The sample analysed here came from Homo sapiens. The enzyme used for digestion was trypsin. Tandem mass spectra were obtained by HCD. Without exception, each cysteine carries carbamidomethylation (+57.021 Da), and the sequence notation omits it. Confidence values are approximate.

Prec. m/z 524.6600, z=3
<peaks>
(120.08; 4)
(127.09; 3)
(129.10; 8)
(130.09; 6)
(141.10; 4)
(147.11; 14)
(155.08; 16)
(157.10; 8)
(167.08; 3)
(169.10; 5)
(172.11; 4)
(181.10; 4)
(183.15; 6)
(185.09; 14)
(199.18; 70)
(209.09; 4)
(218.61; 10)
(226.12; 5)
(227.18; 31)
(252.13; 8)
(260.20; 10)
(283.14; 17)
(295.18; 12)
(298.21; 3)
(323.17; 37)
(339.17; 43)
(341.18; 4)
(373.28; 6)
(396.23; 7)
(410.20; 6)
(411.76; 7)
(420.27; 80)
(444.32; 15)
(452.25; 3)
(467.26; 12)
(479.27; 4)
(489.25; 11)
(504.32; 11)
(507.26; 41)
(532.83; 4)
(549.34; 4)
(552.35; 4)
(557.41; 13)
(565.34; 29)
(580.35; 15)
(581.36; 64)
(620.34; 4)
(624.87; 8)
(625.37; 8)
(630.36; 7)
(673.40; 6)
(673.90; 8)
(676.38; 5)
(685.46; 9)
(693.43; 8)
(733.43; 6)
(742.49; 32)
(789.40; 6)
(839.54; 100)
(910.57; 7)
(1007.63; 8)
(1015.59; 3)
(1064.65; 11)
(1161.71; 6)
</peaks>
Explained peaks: 127.09 int. PG-CO, 129.10 y1-H2O, 130.09 y1-NH3, 141.10 int. PA-CO, 147.11 y1, 155.08 int. PG, 157.10 int. PS-CO, 167.08 int. PS-H2O, 169.10 int. PA, 185.09 int. PS, 199.18 a2, 226.12 int. GPA, 227.18 b2, 252.13 int. PGP, 260.20 y2, 283.14 int. PGQ, 298.21 int. IAL, 323.17 int. PGPA, 339.17 int. PSPG, 373.28 y3, 396.23 int. PGQI, 411.76 y8-NH3²⁺, 420.27 y8²⁺, 444.32 y4, 467.26 int. PGQIA, 504.32 y10²⁺, 507.26 int. PSPGPA, 532.83 y11²⁺, 557.41 y5, 565.34 b6, 580.35 int. PGQIAL, 581.36 y12²⁺, 624.87 y13²⁺, 625.37 y13²⁺ M+1, 673.40 y14²⁺, 673.90 y14²⁺ M+1, 685.46 y6, 733.43 b8, 742.49 y7, 839.54 y8, 910.57 y9, 1007.63 y10, 1064.65 y11, 1161.71 y12
Peptide: LLPSPGPAPGQIALLK
Confidence: 0.99
Monoisotopic mass: 1570.9447 Da
Share of listed intensity explained: 88%
Bonds covered: 14 of 15
Precursor neutral mass: 1570.958 Da
Stretches of unproven order: none